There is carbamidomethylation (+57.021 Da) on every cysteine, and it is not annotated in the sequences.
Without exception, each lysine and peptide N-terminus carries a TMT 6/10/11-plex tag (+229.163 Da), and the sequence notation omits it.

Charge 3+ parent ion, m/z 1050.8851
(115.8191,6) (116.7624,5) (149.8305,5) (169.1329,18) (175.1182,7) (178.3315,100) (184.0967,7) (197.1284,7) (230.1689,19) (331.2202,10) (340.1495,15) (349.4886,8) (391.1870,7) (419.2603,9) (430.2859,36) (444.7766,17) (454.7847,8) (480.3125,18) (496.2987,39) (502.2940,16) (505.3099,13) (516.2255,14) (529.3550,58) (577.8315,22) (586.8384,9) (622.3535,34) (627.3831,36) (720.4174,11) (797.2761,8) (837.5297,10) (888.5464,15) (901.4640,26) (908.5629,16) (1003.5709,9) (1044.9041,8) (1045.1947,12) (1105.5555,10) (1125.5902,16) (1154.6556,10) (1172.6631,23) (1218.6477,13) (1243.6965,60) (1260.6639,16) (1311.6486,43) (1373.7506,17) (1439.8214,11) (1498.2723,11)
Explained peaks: y1 +R = 175.1182 | y5 = 888.5464 | y5(2+) = 444.7766 | y6 +D = 1003.5709 | y6(2+) = 502.2940 | y9 +AAD = 1260.6639 | y10 +L = 1373.7506 | y18(2+) = 1125.5902 | y21(2+) +PCD = 1311.6486 | b1 +T = 331.2202 | b2 +V = 430.2859 | b3 +V = 529.3550 | b6 +PCD = 901.4640 | b8 +FG = 1105.5555 | b9 +L = 1218.6477 | cleaved tag = 230.1689
Proposed peptide: TVVPCDFGLSTEEILAADDKELNR [highly likely]
Mods: only the fixed ones
Chemical formula: C131[13C]8H226N32[15N]2O46S
Monoisotopic mass: 3149.6320 Da
Mass error: +0.5 ppm
Cleavages seen: 11 of 23
From protein: Protein KRI1 homolog (KRI1, Q8N9T8)
Position in protein: 527-550

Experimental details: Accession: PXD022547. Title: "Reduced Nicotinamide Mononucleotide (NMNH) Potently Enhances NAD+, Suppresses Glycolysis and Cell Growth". The sample under study is from Homo sapiens. Recorded for this sample: material: cultured cells. Digestion protease: trypsin. Acquisition: HCD on Orbitrap Fusion Lumos.